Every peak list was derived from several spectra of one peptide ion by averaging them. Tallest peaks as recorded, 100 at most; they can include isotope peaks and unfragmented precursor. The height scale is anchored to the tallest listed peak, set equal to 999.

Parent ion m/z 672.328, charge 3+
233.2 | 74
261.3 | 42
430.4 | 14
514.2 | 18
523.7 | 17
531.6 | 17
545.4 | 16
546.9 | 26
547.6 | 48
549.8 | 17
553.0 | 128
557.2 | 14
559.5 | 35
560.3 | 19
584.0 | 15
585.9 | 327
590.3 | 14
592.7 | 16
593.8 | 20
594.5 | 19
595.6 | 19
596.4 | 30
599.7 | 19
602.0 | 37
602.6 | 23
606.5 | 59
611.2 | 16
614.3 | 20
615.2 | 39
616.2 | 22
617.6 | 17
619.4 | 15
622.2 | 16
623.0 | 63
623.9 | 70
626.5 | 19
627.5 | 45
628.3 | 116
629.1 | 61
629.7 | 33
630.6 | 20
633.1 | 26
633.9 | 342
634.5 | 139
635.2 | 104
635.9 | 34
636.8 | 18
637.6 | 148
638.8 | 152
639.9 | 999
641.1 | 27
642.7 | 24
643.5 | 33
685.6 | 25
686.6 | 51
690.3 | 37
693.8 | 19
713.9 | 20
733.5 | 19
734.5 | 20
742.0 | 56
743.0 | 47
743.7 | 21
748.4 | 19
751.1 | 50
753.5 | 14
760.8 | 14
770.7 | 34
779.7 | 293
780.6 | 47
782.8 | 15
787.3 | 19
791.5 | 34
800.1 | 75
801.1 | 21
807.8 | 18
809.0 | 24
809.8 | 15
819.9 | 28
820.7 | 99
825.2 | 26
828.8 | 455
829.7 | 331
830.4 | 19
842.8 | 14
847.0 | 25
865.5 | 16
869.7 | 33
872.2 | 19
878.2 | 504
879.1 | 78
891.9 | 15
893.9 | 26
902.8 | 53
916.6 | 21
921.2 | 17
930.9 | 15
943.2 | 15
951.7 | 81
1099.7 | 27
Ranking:
- IFVGNISS(ph)SAREEDVRR 55%
- IFVGNISSS(ph)AREEDVRR 30%
- IFVGNIS(ph)SSAREEDVRR 10%
Positional isomers that this scan does not fully resolve.
Fragment matches, assuming the first:
- a2, 233.2
- b2, 261.3
- y14^3+ or y15-H3PO4^3+, 553.0
- y9^2+, 559.5
- y15^3+, 585.9
- y10-H2O^2+, 633.9
- y11-H3PO4^2+, 637.6
- prec-H3PO4^3+, 639.9
- y13-H3PO4^2+, 751.1
- y14-H3PO4^2+, 779.7
- y14^2+, 828.8
- y15^2+, 878.2
- y16^2+, 951.7

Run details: The biological material was derived from Plasmodium falciparum. Fragmentation was carried out by CID. Fragment masses are of low resolution, good to about 0.5 m/z.